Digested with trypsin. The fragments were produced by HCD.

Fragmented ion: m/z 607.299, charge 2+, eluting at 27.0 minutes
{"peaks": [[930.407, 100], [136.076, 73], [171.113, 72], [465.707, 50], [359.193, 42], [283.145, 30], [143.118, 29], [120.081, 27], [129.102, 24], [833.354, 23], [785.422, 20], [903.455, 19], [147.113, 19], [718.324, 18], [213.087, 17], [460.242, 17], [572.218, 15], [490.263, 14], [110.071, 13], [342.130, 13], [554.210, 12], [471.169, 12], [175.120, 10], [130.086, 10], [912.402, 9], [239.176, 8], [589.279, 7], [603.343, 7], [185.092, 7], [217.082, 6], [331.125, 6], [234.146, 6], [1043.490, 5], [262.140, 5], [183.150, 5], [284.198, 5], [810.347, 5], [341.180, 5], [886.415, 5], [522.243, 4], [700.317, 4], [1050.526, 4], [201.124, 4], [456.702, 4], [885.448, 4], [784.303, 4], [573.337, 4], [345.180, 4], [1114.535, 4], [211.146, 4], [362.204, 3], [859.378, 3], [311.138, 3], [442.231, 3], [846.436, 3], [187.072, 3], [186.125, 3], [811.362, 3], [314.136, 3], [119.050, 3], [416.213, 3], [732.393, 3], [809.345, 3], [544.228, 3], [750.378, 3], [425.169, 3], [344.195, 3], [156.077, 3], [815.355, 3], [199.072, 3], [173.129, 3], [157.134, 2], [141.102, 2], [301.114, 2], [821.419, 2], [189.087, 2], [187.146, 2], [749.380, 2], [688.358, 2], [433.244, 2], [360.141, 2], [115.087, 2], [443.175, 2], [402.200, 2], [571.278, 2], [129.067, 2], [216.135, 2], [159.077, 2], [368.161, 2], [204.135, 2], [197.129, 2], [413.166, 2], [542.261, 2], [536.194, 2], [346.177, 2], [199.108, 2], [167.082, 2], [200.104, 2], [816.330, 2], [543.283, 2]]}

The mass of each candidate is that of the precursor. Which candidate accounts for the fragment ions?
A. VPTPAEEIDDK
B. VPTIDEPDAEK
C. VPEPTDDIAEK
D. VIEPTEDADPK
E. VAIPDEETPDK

E. Matching the b and y ions to the spectrum gives 4 for A, 3 for B, 3 for C, 3 for D and 13 for E.

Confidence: 99%
Labelled peaks: 930.407 (y8), 171.113 (b2), 465.707 (y8 2+), 359.193 (y3), 143.118 (a2), 129.102 (y1-H2O), 833.354 (y7), 147.113 (y1), 718.324 (y6), 213.087 (internal PD), 460.242 (y4), 572.218 (internal PDEET), 342.130 (internal PDE), 130.086 (y1-NH3), 912.402 (y8-H2O), 589.279 (y5), 185.092 (internal PD-CO), 1043.490 (y9), 262.140 (y2), 183.150 (internal IP-CO), 284.198 (b3), 341.180 (y3-H2O), 700.317 (y6-H2O), 456.702 (y8-H2O 2+), 1114.535 (y10), 211.146 (internal IP), 442.231 (y4-H2O), 314.136 (internal TPD), 360.141 (internal EET), 443.175 (internal ETPD), 571.278 (y5-H2O), 199.108 (internal TP), 816.330 (y7-NH3)